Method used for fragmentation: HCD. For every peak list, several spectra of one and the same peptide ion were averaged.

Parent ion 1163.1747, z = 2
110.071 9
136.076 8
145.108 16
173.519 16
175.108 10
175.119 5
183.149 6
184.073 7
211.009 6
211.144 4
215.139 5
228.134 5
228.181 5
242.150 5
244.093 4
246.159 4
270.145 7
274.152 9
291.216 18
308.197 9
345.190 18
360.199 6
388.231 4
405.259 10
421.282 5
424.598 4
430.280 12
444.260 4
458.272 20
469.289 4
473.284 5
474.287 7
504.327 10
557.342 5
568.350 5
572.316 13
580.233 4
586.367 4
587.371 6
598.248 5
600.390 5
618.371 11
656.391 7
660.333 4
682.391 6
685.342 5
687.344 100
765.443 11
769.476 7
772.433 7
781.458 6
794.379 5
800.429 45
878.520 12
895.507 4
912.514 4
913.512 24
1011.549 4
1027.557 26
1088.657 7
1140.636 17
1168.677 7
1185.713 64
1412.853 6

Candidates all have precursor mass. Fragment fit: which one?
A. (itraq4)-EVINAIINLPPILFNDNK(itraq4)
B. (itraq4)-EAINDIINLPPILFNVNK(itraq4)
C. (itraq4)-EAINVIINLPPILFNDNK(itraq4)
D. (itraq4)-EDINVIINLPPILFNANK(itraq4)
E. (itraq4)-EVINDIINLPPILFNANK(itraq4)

The peptide is (itraq4)-EAINDIINLPPILFNVNK(itraq4) (B).

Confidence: 99%
Assigned peaks: 291.216 (y(1)); 405.259 (y(2)); 504.327 (y(3)); 618.371 (y(4)); 765.443 (y(5)); 878.520 (y(6)); 1088.657 (y(8)); 1185.713 (y(9)); 1412.853 (y(11)); 274.152 (b(1)); 345.190 (b(2)); 458.272 (b(3)); 572.316 (b(4)); 687.344 (b(5)); 800.429 (b(6)); 913.512 (b(7)); 1027.557 (b(8)); 1140.636 (b(9)); 388.231 (y(2)-NH3); 1168.677 (y(9)-NH3); 895.507 (b(7)-H2O); 246.159 (a(1)); 430.280 (a(3)); 772.433 (a(6)); 183.149 (int(LP-CO)); 211.144 (int(LP)); 228.134 (int(IN)); 308.197 (int(LPP)); 421.282 (int(LPPI)); 568.350 (int(PPILF)); 682.391 (int(PPILFN)); 145.108 (intact tag)